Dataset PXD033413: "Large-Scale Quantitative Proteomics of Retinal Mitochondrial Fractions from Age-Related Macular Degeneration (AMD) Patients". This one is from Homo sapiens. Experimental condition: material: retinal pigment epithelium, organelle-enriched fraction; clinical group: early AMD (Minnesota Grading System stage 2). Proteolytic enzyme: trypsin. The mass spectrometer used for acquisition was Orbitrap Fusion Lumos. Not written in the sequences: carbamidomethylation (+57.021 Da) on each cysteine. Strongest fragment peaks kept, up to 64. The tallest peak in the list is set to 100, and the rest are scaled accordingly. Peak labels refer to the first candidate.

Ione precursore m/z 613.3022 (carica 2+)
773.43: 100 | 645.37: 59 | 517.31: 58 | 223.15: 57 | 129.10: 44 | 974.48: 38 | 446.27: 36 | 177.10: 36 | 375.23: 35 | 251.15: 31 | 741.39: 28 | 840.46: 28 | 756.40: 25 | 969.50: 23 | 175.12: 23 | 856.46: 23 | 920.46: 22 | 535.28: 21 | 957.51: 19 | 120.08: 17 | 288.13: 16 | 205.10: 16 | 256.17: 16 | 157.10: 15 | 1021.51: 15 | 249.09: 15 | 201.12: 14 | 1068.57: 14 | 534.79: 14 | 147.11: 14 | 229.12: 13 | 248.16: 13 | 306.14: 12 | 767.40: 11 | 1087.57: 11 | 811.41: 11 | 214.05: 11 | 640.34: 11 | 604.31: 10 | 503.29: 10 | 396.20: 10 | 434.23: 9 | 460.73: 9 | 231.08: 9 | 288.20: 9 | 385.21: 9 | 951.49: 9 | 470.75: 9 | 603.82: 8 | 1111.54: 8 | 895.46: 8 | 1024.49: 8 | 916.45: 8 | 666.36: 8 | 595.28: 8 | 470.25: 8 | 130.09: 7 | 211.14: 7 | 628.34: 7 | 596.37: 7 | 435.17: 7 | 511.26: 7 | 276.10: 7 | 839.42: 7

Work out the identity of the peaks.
{"y1 +R": 175.12, "y2 +L": 288.20, "y3 +S": 375.23, "y4 +A": 446.27, "y5 +A": 517.31, "y6 +Q": 645.37, "y7 +Q": 773.43, "y8 +M[Oxidation]": 920.46, "y8^2": 460.73, "y9 +T": 1021.51, "y9^2": 511.26, "b2 +GF": 205.10, "b3 +T": 306.14, "y6-17": 628.34, "y7-17": 756.40, "y8-64": 856.46, "y9-64": 957.51, "b3-18": 288.13, "b4-18": 435.17, "a2": 177.10, "internal SL": 201.12, "internal TM[Oxidation]-18": 231.08, "internal TM[Oxidation]": 249.09, "internal M[Oxidation]Q": 276.10, "imm(F)": 120.08}

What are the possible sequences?
GFTM[Oxidation]QQAASLR
Assignment confidence: 99%
Looks chimeric with: GVVEVTHDLQK, charge 2, m/z 612.83; its peaks: y1 147.11, b2 157.10, b3 256.17, b4 385.21, y5 640.34, y6 741.39, y7 840.46, y8 969.50, y9 1068.57